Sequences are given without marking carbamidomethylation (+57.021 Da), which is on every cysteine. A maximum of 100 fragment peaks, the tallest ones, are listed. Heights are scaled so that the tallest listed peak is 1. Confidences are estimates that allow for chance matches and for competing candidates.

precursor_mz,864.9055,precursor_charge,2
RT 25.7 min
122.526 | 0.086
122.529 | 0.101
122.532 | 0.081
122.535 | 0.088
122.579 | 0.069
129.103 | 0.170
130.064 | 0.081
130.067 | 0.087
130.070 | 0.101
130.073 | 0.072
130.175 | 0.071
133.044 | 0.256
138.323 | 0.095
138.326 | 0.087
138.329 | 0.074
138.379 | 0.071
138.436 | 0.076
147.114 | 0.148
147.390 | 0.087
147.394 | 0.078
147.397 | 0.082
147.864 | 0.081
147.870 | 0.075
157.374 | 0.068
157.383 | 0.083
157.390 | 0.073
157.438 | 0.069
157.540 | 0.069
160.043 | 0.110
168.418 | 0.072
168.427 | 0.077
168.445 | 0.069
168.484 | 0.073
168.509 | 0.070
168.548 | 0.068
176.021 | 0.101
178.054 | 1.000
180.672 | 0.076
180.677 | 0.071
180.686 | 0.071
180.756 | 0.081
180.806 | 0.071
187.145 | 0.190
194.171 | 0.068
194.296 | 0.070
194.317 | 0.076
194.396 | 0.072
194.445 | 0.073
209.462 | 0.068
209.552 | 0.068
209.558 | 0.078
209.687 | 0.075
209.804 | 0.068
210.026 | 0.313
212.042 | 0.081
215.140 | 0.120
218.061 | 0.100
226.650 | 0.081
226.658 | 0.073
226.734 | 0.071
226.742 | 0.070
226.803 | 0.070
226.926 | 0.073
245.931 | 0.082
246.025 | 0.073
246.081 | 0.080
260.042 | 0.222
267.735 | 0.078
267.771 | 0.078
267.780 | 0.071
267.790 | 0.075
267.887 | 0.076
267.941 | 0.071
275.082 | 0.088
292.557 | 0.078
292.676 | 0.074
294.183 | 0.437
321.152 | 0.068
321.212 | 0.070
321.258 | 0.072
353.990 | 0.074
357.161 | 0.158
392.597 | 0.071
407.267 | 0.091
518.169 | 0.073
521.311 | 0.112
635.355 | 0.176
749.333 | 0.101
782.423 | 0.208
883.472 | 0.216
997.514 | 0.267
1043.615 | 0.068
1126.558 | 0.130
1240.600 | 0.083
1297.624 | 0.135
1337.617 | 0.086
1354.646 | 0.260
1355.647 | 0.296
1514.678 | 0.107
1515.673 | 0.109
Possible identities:
1. LTCGGNENTFNNIFK (secure)
Formula: C74H113N21O25S | Monoisotopic mass: 1727.7937 Da | Intensity explained: 35% | Bonds covered: 13 of 14 | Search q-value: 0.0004 | Organism: Kuenenia stuttgartiensis | Observed mass: 1727.796 Da
Fragment ions:
* 129.10 = y1-H2O+
* 133.04 = imm(C(cam))
* 147.11 = y1+
* 187.15 = a2+
* 215.14 = b2+
* 275.08 = int. CGG
* 294.18 = y2+
* 357.16 = b3-H2O+
* 407.27 = y3+
* 521.31 = y4+
* 635.36 = y5+
* 749.33 = y13-NH3++
* 782.42 = y6+
* 883.47 = y7+
* 997.51 = y8+
* 1126.56 = y9+
* 1240.60 = y10+
* 1297.62 = y11+
* 1337.62 = y12-NH3+
* 1354.65 = y12+
* 1355.65 = y12+ iso1
* 1514.68 = y13+
* 1515.67 = y13+ iso1

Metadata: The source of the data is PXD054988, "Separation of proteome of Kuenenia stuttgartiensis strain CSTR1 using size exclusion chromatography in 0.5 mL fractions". Species: Candidatus Kuenenia stuttgartensis. Experimental condition: run type: fraction series; strain: CSTR1; material: cell extract; extract: size exclusion fraction F4 (0.5 mL); fraction: F4. Digestion protease: trypsin. Setup: Orbitrap Fusion, HCD.